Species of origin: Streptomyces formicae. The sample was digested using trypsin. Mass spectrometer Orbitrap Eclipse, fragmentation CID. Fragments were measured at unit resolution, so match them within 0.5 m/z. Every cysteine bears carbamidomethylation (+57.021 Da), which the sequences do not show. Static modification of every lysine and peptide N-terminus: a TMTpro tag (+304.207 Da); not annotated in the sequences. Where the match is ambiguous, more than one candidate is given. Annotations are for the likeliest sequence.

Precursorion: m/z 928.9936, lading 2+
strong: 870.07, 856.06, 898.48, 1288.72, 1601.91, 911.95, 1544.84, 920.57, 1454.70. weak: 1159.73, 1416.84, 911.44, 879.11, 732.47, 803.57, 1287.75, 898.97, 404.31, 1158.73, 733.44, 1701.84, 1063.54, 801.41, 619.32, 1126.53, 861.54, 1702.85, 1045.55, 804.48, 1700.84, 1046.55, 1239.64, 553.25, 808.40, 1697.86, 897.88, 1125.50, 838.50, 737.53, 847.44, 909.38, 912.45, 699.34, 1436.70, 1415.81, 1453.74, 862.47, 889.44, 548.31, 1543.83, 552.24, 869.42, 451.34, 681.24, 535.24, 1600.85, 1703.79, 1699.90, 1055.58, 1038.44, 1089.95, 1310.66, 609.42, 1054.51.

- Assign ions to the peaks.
  699.34 is y6+ | 1054.51 is y9+ | 1125.50 is y10+ | 1453.74 is y14+ | 404.31 is b1+ | 548.31 is b3+ | 619.32 is b4+ | 732.47 is b5+ | 803.57 is b6+ | 1045.55 is b8+ | 1158.73 is b9+ | 1287.75 is b10+ | 1415.81 is b11+ | 1543.83 is b12+ | 1600.85 is b13+ | 552.24 is y5-H2O+ | 553.25 is y5-NH3+ | 681.24 is y6-H2O+ | 909.38 is y8-NH3+ | 1436.70 is y14-NH3+ | 804.48 is b6+ iso1 | 1046.55 is b8+ iso1

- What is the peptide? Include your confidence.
  VGSALAQNLEQQGHT (almost certain, 99%)

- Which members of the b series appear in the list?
  b1, b3, b4, b5, b6, b8, b9, b10, b11, b12 and b13.

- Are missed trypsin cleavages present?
  Missed sites: 0.

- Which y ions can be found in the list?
  y6, y9, y10 and y14.